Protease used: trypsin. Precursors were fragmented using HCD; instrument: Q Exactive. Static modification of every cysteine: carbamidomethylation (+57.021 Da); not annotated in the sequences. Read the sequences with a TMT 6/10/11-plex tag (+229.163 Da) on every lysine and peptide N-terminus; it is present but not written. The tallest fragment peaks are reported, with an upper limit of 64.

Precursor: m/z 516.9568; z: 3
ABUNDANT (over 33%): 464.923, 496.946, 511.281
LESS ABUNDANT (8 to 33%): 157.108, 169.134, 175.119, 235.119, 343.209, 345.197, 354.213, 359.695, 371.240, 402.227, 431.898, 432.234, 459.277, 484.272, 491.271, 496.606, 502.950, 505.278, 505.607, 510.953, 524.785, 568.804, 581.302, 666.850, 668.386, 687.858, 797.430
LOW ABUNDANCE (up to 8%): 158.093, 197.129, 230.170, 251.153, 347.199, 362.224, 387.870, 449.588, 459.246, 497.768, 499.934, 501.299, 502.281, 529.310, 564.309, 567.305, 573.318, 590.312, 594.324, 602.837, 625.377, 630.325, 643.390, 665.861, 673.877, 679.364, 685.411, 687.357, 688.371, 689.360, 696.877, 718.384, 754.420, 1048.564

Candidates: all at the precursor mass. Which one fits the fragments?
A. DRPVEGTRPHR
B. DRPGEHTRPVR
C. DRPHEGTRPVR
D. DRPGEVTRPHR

C fits best.

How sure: 0.99
Peak annotations: 511.281 (precursor-NH3^3) | 175.119 (y(1)) | 343.209 (y(6)^2) | 510.953 (precursor-H2O^3) | 345.197 (b(1)) | 524.785 (y(9)^2) | 359.695 (b(4)-NH3^2) | 371.240 (y(3)) | 581.302 (b(8)-NH3^2) | 484.272 (b(2)-NH3) | 354.213 (y(3)-NH3) | 797.430 (y(7)-NH3) | 668.386 (y(6)-NH3) | 402.227 (y(10)^3) | 169.134 (internal PV-CO) | 235.119 (internal PH) | 157.108 (y(1)-H2O) | 679.364 (b(10)-NH3^2) | 251.153 (b(2)^2) | 718.384 (b(4)-NH3) | 230.170 (tag ion) | 602.837 (y(10)^2) | 158.093 (y(1)-NH3) | 685.411 (y(6)) | 197.129 (internal PV) | 501.299 (b(2)) | 594.324 (y(10)-NH3^2) | 1048.564 (y(9))